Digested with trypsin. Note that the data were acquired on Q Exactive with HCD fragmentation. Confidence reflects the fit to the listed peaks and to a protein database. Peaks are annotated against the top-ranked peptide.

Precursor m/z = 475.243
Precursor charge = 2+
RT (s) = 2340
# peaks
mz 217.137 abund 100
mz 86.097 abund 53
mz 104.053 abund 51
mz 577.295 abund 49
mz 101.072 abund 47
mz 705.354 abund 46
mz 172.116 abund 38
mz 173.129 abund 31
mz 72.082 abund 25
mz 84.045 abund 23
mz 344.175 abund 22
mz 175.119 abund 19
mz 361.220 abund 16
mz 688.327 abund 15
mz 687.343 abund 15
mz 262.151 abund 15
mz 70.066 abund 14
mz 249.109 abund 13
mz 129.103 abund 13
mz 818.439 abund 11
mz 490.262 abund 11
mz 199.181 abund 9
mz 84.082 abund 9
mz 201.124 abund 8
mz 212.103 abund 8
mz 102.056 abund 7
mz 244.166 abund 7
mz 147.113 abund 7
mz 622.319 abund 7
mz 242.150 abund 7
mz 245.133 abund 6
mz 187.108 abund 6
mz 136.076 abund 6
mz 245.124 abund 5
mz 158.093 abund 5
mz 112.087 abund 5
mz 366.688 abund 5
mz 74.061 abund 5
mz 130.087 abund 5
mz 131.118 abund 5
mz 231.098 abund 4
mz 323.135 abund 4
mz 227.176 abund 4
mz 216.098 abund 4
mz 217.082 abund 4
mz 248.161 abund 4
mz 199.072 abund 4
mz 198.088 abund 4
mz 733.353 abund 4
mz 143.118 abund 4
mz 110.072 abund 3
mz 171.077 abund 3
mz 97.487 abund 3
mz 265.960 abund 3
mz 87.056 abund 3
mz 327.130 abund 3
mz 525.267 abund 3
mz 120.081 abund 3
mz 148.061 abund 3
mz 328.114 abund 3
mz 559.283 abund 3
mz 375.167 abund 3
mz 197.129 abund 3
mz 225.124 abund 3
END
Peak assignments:
175.119	y1
262.151	y2
361.220	y3
490.262	y4
577.295	y5
705.354	y6
818.439	y7
245.133	b2
158.093	y1-17
245.124	y2-17
559.283	y5-18
687.343	y6-18
344.175	y6-18^2+
217.137	a2
187.108	internal VS
198.088	internal QS-18
199.072	internal SE-18
216.098	internal QS
217.082	internal SE
242.150	internal LQ
72.082	imm V
84.045	imm E-18
86.097	imm L/I
101.072	imm Q
102.056	imm E
104.053	imm M
112.087	imm R-17
Potential peptides:
* MLQSEVSR	high, 99%
Modified residues: none
Calculated monoisotopic mass: 948.4699 Da
Bonds covered: 7 of 7
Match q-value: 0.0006